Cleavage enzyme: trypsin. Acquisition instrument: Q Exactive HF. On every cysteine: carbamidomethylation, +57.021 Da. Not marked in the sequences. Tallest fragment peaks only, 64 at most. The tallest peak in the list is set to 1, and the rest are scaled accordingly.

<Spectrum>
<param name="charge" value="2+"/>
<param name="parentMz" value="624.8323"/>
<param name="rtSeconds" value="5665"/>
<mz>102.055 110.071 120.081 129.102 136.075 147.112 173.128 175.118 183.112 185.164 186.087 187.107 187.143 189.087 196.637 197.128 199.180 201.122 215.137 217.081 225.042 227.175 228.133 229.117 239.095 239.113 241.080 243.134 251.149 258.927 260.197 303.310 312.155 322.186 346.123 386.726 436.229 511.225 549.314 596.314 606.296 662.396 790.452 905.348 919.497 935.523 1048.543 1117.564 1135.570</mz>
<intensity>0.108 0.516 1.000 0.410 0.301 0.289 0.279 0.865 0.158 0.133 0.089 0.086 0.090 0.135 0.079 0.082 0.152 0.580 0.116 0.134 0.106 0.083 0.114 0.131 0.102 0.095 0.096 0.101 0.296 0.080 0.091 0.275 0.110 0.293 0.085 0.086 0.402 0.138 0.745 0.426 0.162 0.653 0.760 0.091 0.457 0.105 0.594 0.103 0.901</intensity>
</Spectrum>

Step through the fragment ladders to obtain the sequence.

The precursor is at m/z 624.8323, its charge is 2+, and its neutral mass is 1247.650 Da.

The y-ion series, read from the C-terminus, with a start of 19.018 (water plus a proton):
y1 175.118: +156.100 = R
y2 322.186: +147.068 = F
y3 436.229: +114.043 = N
y4 549.314: +113.085 = L/I
y5 662.396: +113.082 = L/I
y6 790.452: +128.056 = Q
y7 919.497: +129.045 = E
y8 1048.543: +129.046 = E
y9 1135.570: +87.027 = S
The whole peptide (MH+) lies 113.09 above the last y ion, matching L/I

Sequence matched: ISEEQLLNFR (theoretical mass 1247.651 Da). The mass differences alone cannot distinguish L from I.

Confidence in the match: secure, 99%
Ion assignments:
120.08 → imm. F
1135.57 → y9
175.12 → y1
790.45 → y6
549.31 → y4
662.40 → y5
1048.54 → y8
201.12 → b2
919.50 → y7
436.23 → y3
322.19 → y2
173.13 → a2
183.11 → b2-H2O
199.18 → internal-LL-CO
189.09 → internal-SE-CO
217.08 → internal-SE
228.13 → internal-LN
312.16 → b3-H2O
102.06 → imm. E
1117.56 → y9-H2O
346.12 → internal-SEE
227.18 → internal-LL